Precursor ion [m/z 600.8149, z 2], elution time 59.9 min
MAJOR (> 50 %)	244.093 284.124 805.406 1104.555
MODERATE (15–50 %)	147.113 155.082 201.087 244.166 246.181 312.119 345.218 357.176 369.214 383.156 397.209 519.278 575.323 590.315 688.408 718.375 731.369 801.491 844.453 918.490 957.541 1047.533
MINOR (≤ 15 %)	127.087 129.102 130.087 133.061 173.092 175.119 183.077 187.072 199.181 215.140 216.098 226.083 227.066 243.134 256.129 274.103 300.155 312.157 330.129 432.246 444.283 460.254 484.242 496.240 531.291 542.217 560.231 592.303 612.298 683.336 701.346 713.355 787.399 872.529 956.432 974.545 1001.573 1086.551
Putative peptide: DQLLEAADAVR
Confidence: high, 99%
Formula: C50H85N15O19 | Explained intensity: 24% | Backbone bonds with an ion: 7 of 10 | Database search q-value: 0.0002 | Precursor neutral mass: 1199.615 Da
Assignments: 175.119 is y1, 216.098 is a2, 226.083 is b2-H2O, 227.066 is b2-NH3, 244.093 is b2, 345.218 is y3, 357.176 is b3, 460.254 is y4, 531.291 is y5, 592.303 is parent-NH3²⁺, 713.355 is y7-H2O, 731.369 is y7, 844.453 is y8, 957.541 is y9
Probably co-isolated: EAEAILMVTPK, charge 2, m/z 601.33; its peaks: 147.113 is y1, 201.087 is b2, 244.166 is y2, 330.129 is b3, 444.283 is y4, 575.323 is y5, 688.408 is y6, 801.491 is y7, 872.529 is y8, 1001.573 is y9

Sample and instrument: Sample organism: Moorella thermoacetica ATCC 39073. The sample: strain: ATCC 39073. The proteins had been digested by trypsin. MS instrument: Orbitrap Fusion Lumos | fragmentation: HCD.